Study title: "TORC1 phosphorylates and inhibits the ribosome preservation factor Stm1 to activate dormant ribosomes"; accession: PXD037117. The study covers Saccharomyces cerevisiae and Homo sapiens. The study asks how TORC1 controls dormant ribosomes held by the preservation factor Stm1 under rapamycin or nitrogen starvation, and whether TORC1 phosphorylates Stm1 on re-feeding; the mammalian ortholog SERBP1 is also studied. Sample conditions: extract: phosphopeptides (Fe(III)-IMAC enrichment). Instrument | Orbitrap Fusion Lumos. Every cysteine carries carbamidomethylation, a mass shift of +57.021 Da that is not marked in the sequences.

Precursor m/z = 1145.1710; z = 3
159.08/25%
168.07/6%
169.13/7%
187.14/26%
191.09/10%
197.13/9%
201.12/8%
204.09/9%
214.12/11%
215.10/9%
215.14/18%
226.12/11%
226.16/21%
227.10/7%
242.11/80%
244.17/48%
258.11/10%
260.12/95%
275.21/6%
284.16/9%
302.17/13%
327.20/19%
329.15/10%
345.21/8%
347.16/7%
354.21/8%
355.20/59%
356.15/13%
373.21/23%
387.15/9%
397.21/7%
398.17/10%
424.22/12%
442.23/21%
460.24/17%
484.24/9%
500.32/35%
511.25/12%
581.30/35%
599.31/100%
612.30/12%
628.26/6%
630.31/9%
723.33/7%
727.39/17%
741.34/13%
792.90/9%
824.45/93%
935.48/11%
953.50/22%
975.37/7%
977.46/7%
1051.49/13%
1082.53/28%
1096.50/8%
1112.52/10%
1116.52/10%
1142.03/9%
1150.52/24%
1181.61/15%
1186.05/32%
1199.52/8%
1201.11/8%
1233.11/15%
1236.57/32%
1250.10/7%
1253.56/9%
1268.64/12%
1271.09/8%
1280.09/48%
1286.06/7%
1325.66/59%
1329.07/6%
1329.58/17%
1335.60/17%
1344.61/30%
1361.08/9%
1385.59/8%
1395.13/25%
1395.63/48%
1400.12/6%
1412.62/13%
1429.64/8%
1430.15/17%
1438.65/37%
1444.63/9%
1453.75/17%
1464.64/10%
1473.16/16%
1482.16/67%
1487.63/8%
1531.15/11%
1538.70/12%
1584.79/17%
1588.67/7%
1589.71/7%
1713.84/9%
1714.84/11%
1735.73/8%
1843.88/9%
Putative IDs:
- SATLSSTESTAS[+79.9663]EMQEEMKGSVEEPKPEEPK [0.98]
Elemental formula: C137H226N35O61PS2; Explained intensity: 75%; Bond coverage: 19 of 30; Observed mass: 3432.491 Da; Residues whose order the peaks leave open: S1-A2, S6-E8, S9-A11, S12-E13, M14-E16, P25-K26, P27-E28, P30-K31
Peak assignments: 159.08 = b2+, 187.14 = internal TL-CO, 197.13 = internal TL-H2O, 201.12 = internal LS, 215.14 = internal TL, 226.16 = y2-H2O+, 227.10 = internal EP, 242.11 = b3-H2O+, 244.17 = y2+, 258.11 = internal QE, 260.12 = b3+, 284.16 = internal TLS-H2O, 302.17 = internal TLS, 345.21 = a4+, 355.20 = b4-H2O+, 356.15 = internal EEP, 373.21 = b4+, 387.15 = internal QEE, 442.23 = b5-H2O+, 460.24 = b5+, 484.24 = y4-H2O+, 581.30 = y5-H2O+, 599.31 = y5+, 630.31 = b7-H2O+, 792.90 = y14++, 824.45 = y7+, 935.48 = y8-H2O+, 953.50 = y8+, 977.46 = y17-NH3++, 1051.49 = y18++, 1082.53 = y9+, 1112.52 = precursor-H3PO4+++, 1150.52 = y20-H3PO4++, 1181.61 = y10+, 1186.05 = y21-H3PO4++, 1199.52 = y20++, 1236.57 = y22-H3PO4++, 1268.64 = y11+, 1280.09 = y23-H3PO4++, 1325.66 = y12+, 1329.07 = y23++, 1329.58 = y23++ 13C, 1344.61 = y24-H3PO4++, 1395.13 = y25-H3PO4++, 1395.63 = y25-H3PO4++ 13C, 1438.65 = y26-H3PO4++, 1453.75 = y13+, 1482.16 = b28-H3PO4++, 1487.63 = y26++, 1531.15 = b28++, 1538.70 = y28-H3PO4++, 1584.79 = y14+, 1713.84 = y15+, 1714.84 = y15+ 13C